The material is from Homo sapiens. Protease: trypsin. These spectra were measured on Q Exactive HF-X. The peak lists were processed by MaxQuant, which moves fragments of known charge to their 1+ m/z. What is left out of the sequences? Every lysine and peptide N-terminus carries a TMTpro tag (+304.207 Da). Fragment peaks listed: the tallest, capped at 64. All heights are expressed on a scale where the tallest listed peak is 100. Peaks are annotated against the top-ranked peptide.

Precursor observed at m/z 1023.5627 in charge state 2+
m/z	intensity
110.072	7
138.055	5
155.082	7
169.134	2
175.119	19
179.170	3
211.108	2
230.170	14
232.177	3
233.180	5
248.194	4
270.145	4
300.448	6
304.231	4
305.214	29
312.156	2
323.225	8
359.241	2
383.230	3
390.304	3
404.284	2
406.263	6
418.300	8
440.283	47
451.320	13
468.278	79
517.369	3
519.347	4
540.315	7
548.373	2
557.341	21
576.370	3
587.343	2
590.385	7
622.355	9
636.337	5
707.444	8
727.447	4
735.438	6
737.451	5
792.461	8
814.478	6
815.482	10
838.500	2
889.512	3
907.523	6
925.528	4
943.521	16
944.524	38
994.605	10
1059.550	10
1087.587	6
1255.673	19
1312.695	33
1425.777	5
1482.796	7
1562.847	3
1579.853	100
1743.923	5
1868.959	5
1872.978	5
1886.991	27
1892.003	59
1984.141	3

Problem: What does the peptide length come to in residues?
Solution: Peptide length = 17 residues.

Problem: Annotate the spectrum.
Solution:
175.12 → y1
359.24 → y3
557.34 → y5
727.45 → y7
814.48 → y8
943.52 → y9
468.28 → b1
622.36 → b3
735.44 → b4
792.46 → b5
889.51 → b6
540.32 → y5-NH3
440.28 → a1
707.44 → a4
270.15 → internal PTA
312.16 → internal PVD
383.23 → internal IPTA
305.21 → intact tag

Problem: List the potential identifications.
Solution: YPGIGPVDESGIPTAIR
Confidence: high, 99%

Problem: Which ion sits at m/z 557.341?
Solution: For m/z 557.341, the assignment is y5: the last 5 residues (PTAIR), charge 1+.

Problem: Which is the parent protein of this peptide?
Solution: Sorbin and SH3 domain-containing protein 2 (SORBS2, O94875), residues 72 to 88.

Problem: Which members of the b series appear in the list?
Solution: b1, b3, b4, b5 and b6.